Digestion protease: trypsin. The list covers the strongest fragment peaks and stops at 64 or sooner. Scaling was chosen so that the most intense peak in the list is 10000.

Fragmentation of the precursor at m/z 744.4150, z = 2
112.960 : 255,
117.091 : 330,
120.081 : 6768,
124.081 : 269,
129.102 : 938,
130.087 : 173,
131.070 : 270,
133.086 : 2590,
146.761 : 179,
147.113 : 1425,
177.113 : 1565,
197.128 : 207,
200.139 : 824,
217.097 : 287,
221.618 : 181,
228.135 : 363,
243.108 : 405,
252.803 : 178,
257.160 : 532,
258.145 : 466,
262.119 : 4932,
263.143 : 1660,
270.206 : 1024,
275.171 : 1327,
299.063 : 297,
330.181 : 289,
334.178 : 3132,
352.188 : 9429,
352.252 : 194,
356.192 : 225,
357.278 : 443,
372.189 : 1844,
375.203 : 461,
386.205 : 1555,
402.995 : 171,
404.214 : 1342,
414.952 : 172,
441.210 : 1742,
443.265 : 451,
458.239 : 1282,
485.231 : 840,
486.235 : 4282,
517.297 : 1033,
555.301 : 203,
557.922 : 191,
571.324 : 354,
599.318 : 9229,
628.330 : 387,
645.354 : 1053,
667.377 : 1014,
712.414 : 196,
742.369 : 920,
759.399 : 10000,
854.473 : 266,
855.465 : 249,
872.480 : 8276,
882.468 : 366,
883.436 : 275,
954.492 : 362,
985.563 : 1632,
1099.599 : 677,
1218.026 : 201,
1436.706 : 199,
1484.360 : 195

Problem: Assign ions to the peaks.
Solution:
y6	759.399
b5-NH3	599.318
y7	872.480
imm. F	120.081
internal-FN	262.119
b4-NH3	486.235
b3-NH3	372.189
y8	985.563
y3-H2O	386.205
y1	147.113
y3	404.214
y2	275.171
y5	645.354
y4	517.297
y1-H2O	129.102
y6-NH3	742.369
internal-NQLE	485.231
internal-NL-CO	200.139
y9	1099.599
y2-H2O	257.160
y2-NH3	258.145
internal-LFN	375.203
internal-NQ	243.108
y5-NH3	628.330
internal-NL	228.135
b8-NH3	954.492
y7-H2O	854.473
internal-INQ	356.192
y1-NH3	130.087

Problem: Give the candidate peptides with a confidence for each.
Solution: QLFNLINQLEQK
Certainty: near certain

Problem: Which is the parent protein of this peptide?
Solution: R4 protein (HGK51_04345, A0ABD7CCF8, Helicobacter pylori), residues 17 to 28; the same sequence is also encoded elsewhere (other genes: 5).